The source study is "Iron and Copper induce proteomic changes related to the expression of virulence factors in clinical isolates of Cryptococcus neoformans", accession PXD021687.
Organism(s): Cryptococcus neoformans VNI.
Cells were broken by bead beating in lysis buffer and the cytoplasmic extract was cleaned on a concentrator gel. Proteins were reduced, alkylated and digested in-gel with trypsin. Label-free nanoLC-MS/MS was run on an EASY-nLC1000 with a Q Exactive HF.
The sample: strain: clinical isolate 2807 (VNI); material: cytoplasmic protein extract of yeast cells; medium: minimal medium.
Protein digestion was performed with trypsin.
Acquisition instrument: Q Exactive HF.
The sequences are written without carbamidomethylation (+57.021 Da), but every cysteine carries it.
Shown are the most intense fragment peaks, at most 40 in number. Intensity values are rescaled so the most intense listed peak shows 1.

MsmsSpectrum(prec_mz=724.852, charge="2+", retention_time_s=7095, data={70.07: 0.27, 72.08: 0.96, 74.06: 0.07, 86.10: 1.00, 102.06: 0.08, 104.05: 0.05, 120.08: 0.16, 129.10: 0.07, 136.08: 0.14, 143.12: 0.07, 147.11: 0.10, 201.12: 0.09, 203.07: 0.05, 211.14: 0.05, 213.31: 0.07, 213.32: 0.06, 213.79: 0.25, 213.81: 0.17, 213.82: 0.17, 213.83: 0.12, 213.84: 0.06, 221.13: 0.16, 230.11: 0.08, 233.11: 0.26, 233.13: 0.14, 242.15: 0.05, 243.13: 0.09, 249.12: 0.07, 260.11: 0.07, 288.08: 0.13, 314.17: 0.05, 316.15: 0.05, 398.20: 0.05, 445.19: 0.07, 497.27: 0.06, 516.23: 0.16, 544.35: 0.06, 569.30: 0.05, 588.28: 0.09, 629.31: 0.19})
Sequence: SDLEALSIQCVVD
Probability: 99%
Modified residues: only the fixed ones
Molecular formula: C60H101N15O24S
Monoisotopic mass: 1447.6865 Da
Share of listed intensity explained: 54%
From protein: Glucose-methanol-choline oxidoreductase (CNAG_05258, J9VS38)
Residues: 291-303
Organism: Cryptococcus neoformans
Precursor neutral mass: 1447.689 Da
Termini: one end was not made by the enzyme
Peak labels: imm(V) 72.08 | imm(L/I) 86.10 | imm(E) 102.06 | int. LS 201.12 | b2 203.07 | y2 233.11 | int. IQ 242.15 | int. LE 243.13 | int. CV 260.11 | y3-H2O 314.17 | b3 316.15 | b4 445.19 | b5 516.23 | b6 629.31